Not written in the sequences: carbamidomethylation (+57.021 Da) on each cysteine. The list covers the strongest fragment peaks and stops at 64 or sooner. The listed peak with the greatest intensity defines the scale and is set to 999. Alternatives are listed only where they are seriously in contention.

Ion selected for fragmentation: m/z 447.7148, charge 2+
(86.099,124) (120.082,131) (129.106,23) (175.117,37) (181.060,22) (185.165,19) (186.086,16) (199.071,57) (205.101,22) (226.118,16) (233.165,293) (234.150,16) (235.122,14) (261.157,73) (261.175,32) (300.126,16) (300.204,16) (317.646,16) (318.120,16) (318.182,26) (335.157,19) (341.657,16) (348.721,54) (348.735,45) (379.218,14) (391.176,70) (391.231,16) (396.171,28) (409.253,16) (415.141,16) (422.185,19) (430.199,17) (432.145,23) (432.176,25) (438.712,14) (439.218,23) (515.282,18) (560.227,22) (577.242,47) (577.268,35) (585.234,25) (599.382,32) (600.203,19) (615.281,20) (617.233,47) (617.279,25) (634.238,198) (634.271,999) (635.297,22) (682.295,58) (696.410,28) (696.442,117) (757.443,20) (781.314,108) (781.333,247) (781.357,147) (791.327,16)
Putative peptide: LFGQNCR (0.80)
Fragment matches:
ion	m/z
immonium L/I	86.10
immonium F	120.08
y1	175.12
internal GQ	186.09
a2	233.17
b2	261.16
internal GQN	300.13
y2-NH3	318.12
b3	318.18
y6(2+)	391.18
p-H2O(2+)	438.71
y4-NH3	560.23
y4	577.24
y5-NH3	617.23
y5	634.27
y6	781.33

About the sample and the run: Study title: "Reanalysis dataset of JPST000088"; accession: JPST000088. Sample from Homo sapiens. Peptides were generated by digestion with trypsin. What were the spectra measured on? TripleTOF 5600.